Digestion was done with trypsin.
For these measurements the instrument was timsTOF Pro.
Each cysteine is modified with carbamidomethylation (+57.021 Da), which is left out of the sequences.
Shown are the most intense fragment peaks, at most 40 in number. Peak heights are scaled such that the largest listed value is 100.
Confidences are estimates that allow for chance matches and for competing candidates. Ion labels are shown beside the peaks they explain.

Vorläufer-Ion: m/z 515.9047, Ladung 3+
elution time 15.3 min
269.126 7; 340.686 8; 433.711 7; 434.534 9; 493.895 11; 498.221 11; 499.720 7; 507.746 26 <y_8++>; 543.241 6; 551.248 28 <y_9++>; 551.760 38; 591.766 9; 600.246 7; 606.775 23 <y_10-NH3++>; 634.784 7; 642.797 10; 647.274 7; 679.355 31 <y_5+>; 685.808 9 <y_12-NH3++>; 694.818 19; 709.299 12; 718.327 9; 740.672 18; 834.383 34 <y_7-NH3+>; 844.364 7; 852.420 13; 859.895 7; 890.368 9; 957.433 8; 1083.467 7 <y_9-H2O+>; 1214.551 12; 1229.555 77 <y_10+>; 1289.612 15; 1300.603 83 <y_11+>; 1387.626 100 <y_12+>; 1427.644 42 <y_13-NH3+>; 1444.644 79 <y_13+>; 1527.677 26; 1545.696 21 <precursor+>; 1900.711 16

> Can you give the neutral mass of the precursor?
1544.692 Da, where the mass equals 3 times (m/z − 1.00728).

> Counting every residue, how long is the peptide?
14 residues in total.

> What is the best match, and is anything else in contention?
TGSAQSYGDFNSRR
Est. probability: 99%

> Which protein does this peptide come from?
Fibroin 2C (A0A8K1W3I9), residues 1077 to 1090.